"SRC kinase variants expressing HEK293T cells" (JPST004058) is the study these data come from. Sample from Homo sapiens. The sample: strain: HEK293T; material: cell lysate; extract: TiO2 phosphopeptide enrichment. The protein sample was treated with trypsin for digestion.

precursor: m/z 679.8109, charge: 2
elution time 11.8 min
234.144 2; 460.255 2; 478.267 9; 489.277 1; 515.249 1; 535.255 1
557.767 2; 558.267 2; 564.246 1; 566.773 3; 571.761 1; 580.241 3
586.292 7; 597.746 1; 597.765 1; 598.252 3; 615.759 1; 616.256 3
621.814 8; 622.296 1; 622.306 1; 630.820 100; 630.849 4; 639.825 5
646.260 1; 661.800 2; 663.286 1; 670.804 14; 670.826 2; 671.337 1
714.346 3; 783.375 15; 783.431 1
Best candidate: KADRDQS[+79.9663]PFSK (secure)
PTMs: phosphorylation on S7
Molecular formula: C54H88N17O22P
Calculated mass: 1357.6027 Da
Mass error: +3.3 ppm
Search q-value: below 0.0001
Protein's organism: Homo sapiens
Observed mass: 1357.607 Da
Order not shown by the fragments: D3-D5, P8-F9, S10-K11
Matched peaks: 234.144: y2 | 460.255: y4-H2O | 478.267: y4 | 557.767: b10-H3PO4(2+) | 558.267: b10-H3PO4(2+) M+1 | 566.773: y10-H3PO4(2+) | 580.241: y9(2+) | 586.292: b5 | 597.746: b10-H2O(2+) | 615.759: y10(2+) | 630.820: prec-H3PO4(2+) | 670.804: prec-H2O(2+) | 714.346: b6 | 783.375: b7-H3PO4